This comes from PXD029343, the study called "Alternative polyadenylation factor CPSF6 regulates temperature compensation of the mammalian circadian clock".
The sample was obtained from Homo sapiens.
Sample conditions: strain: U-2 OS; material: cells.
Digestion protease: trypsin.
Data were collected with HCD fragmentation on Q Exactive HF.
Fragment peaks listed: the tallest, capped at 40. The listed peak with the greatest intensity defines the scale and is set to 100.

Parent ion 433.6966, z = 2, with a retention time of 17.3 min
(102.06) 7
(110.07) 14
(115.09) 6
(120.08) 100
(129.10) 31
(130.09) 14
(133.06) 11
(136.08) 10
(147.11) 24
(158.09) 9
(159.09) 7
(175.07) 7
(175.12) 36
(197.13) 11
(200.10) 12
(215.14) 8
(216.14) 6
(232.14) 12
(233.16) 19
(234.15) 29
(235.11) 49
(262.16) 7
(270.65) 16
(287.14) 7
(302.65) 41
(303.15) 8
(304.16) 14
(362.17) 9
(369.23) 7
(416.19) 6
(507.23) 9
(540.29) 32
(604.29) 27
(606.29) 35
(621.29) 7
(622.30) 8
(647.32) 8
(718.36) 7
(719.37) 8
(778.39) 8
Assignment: DFPQM[Oxidation]GR (95%)
Monoisotopic mass: 865.3752 Da
Precursor error: +3.9 ppm
Intensity explained: 48%
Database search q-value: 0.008
Order taken from the database: D1-F2, Q4-M5
Matched peaks:
m/z 120.08: F immonium
m/z 235.11: a2
m/z 302.65: y5^2
m/z 175.12: y1
m/z 540.29: y5-CH4SO
m/z 604.29: y5
m/z 270.65: y5-CH4SO^2
m/z 232.14: y2
m/z 158.09: y1-NH3
m/z 507.23: y4